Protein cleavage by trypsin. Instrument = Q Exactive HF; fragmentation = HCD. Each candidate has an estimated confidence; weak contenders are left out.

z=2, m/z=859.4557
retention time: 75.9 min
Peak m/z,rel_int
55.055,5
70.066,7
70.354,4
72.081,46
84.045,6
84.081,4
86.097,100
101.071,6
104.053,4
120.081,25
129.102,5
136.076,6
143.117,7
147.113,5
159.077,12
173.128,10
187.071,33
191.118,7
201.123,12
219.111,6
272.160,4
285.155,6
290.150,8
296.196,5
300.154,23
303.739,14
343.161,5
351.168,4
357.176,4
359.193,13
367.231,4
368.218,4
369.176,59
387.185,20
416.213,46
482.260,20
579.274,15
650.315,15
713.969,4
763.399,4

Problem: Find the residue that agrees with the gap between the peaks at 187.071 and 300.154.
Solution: The spacing of 113.083 matches leucine or isoleucine (L/I), whose residue mass is 113.084.

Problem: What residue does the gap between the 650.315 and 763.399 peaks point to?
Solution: The gap amounts to 113.084; the matching residue is leucine or isoleucine (L/I) at residue mass 113.084.

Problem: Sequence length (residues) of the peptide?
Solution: A total of 16 residues.

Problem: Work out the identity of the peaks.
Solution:
- y1, 147.11
- y3, 359.19
- y4, 416.21
- y5, 579.27
- y6, 650.32
- y7, 763.40
- b2, 187.07
- b3, 300.15
- b4, 387.19
- y1-18, 129.10
- b4-18, 369.18
- b5-18, 482.26
- a2, 159.08
- a3, 272.16
- int. LS-28, 173.13
- int. LS, 201.12
- int. DQV, 343.16
- int. LDQ, 357.18
- immonium P, 70.07
- immonium V, 72.08
- immonium Q-17, 84.05
- immonium K-17, 84.08
- immonium L/I, 86.10
- immonium Q, 101.07
- immonium Y, 136.08

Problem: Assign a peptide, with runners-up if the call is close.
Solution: DALSILDQVIAYGPDK (0.99)

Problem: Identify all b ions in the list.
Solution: b2, b3 and b4.

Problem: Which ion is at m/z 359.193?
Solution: The signal at m/z 359.193 corresponds to y3, namely the last 3 residues (PDK), charge 1+.

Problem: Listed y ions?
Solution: y1, y3, y4, y5, y6 and y7.

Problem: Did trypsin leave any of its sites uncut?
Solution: Missed cleavages: none.